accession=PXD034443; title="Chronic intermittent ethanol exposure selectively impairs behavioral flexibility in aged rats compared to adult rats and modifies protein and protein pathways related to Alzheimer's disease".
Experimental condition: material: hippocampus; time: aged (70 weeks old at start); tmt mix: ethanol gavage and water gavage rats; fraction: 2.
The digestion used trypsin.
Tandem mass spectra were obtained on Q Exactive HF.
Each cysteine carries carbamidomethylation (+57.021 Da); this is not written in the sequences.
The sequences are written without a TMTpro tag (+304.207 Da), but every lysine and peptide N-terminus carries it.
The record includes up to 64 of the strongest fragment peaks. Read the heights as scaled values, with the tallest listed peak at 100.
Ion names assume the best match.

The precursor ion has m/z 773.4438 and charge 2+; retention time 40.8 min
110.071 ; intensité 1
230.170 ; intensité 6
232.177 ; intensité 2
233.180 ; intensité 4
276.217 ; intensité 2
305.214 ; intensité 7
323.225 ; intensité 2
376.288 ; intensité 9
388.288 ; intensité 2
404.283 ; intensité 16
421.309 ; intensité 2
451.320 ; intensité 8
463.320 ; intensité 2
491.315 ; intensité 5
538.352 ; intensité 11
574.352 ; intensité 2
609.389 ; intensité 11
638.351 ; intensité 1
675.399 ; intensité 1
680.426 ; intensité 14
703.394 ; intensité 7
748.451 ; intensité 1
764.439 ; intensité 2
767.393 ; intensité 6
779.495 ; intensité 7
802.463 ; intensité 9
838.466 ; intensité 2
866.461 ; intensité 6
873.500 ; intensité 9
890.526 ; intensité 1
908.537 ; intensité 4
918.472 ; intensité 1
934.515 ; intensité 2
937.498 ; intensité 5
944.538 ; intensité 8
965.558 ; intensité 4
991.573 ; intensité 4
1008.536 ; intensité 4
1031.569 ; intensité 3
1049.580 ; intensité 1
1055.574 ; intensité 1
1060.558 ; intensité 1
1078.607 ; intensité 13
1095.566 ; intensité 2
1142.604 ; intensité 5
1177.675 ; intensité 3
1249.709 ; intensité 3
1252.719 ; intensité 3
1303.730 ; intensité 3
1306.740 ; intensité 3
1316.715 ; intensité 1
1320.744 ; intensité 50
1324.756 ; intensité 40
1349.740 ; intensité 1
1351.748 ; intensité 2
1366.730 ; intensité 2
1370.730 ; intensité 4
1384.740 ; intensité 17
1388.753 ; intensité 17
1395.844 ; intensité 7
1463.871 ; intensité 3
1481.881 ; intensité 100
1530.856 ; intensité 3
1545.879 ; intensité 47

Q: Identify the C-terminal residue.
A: K = lysine.

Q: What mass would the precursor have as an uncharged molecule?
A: It is 1544.873 Da, since (m/z − 1.00728) × 2 gives that value.

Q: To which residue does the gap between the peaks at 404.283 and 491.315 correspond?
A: It works out to 87.032, which fits serine (S) (residue mass 87.032).

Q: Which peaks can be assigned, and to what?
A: [(451.320, "y(1) +K"), (538.352, "y(2) +S"), (609.389, "y(3) +A"), (680.426, "y(4) +A"), (779.495, "y(5) +V"), (908.537, "y(6) +E"), (1055.574, "y(7) +M(+15.99)"), (1142.604, "y(8) +S"), (404.283, "b(1) +V"), (491.315, "b(2) +S"), (638.351, "b(3) +M(+15.99)"), (767.393, "b(4) +E"), (866.461, "b(5) +V"), (937.498, "b(6) +A"), (1008.536, "b(7) +A"), (1095.566, "b(8) +S"), (890.526, "y(6)-H2O"), (991.573, "y(7)-CH4SO"), (1078.607, "y(8)-CH4SO"), (574.352, "b(3)-CH4SO"), (703.394, "b(4)-CH4SO"), (802.463, "b(5)-CH4SO"), (873.500, "b(6)-CH4SO"), (944.538, "b(7)-CH4SO"), (1031.569, "b(8)-CH4SO"), (376.288, "a(1)"), (463.320, "a(2)"), (838.466, "a(5)"), (764.439, "precursor-H2O^2"), (1545.879, "precursor"), (305.214, "intact tag")]

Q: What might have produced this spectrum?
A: VSM(+15.99)EVAASK
Probability: 99%

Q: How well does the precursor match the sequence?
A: Calculated m/z: 773.4437; error: +0.1 ppm.

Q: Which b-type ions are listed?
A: b1, b2, b3, b4, b5, b6, b7 and b8.